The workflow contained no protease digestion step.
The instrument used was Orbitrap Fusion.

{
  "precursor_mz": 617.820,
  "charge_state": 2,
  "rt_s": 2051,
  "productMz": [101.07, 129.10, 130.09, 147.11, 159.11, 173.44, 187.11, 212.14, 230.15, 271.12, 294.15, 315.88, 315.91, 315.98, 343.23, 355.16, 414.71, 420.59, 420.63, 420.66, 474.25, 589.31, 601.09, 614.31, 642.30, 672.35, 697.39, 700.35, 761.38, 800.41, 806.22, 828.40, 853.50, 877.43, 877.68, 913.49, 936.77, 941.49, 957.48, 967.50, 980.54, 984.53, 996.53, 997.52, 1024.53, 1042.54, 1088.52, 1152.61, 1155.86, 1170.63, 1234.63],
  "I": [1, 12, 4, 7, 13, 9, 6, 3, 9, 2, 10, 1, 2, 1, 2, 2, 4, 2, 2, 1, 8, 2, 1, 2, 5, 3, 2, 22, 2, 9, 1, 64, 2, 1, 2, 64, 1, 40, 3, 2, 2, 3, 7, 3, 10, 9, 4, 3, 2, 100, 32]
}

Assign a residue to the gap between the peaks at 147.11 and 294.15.
A residue mass of 147.04, that of methionine (M) with oxidation, matches the observed gap of 147.04.

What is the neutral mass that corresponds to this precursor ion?
The m/z less the proton mass (1.00728), all multiplied by 2, is 1233.625 Da.

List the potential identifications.
SVMRPEQIM(+15.99)K
Certainty: confident, 99%
Close rivals: none in contention

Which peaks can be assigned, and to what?
101.07 imm Q, 129.10 y1-H2O, 130.09 y1-NH3, 147.11 y1, 159.11 a2, 187.11 b2, 230.15 y2-CH4SO, 294.15 y2, 343.23 y3-CH4SO, 355.16 int PEQ, 414.71 b7(2+), 474.25 b4, 672.35 a6, 697.39 y6-CH4SO, 700.35 b6, 761.38 y6, 800.41 a7, 828.40 b7, 853.50 y7-CH4SO, 913.49 a8, 941.49 b8, 984.53 y8-CH4SO, 1024.53 b9-CH4SO, 1088.52 b9, 1234.63 precursor

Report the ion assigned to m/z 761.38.
m/z 761.38 is y6: the last 6 residues (PEQIMK), charge 1+.

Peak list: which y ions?
y1, y2 and y6.